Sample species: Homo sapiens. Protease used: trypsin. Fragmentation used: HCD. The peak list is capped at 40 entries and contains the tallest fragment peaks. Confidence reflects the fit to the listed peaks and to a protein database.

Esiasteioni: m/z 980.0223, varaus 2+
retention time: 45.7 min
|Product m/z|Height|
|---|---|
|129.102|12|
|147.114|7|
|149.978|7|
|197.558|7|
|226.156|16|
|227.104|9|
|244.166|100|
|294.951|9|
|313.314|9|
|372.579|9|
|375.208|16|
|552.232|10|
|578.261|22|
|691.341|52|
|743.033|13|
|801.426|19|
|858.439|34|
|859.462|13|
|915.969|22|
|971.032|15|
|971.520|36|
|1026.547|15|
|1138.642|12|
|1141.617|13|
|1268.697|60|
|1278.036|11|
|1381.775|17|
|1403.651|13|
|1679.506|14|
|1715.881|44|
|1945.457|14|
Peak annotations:
147.11: y1
244.17: y2
375.21: y3
801.43: y7
1268.70: y11
1381.78: y12
915.97: y16 2+
578.26: b5
691.34: b6
1715.88: b15
858.44: b15 2+
129.10: y1-H2O
226.16: y2-H2O
971.52: precursor-NH3 2+
227.10: internal-PE
Interpretation: KNGYDLPEKLPESLMPK (90%)
Modified residues: none
Calculated monoisotopic mass: 1958.0183 Da
Mass error: +6.0 ppm
Intensity explained: 71%
Cleavages seen: 7 of 16
Protein match: RalBP1-associated Eps domain-containing protein 1 (REPS1, Q96D71)
Protein positions: 354-370